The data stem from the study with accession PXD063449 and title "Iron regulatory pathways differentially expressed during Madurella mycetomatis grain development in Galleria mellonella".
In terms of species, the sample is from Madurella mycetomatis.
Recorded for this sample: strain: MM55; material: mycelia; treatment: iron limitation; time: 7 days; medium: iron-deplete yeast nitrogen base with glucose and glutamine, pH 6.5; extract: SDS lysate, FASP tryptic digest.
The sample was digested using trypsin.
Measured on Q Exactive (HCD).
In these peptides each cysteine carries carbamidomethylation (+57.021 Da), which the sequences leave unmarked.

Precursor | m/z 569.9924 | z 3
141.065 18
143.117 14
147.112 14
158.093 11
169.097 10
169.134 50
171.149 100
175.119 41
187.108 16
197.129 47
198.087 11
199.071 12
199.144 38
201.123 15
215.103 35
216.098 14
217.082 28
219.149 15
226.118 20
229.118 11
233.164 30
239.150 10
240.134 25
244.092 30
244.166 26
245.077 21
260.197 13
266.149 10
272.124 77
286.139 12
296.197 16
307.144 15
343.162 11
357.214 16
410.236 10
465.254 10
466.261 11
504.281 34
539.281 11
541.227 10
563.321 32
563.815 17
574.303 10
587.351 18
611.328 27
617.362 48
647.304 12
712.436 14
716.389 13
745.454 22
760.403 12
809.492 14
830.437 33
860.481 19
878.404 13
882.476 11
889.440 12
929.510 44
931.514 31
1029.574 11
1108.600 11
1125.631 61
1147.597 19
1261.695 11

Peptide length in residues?
Its length is 16 residues.

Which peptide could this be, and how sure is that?
VVVDGLPVVNESQKPK, high, 99%

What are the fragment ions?
147.11,y1 +K
244.17,y2 +P
587.35,y5 +SQK
716.39,y6 +E
830.44,y7 +N
929.51,y8 +V
465.25,y8(2+)
1125.63,y10 +PV
563.32,y10(2+)
199.14,b2 +VV
1108.60,y10-NH3
171.15,a2
272.12,int(VDG)
286.14,int(DGL)
296.20,int(PVV)
343.16,int(VNE)
539.28,int(PVVNE)

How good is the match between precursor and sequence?
The m/z calculates to 569.9928, so the error is -0.8 ppm.

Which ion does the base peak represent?
m/z 171.149 is due to a2, that is, the first 2 residues (VV), charge 1+, minus CO.

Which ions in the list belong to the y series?
y1, y2, y5, y6, y7, y8 and y10.

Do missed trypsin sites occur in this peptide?
No site was missed.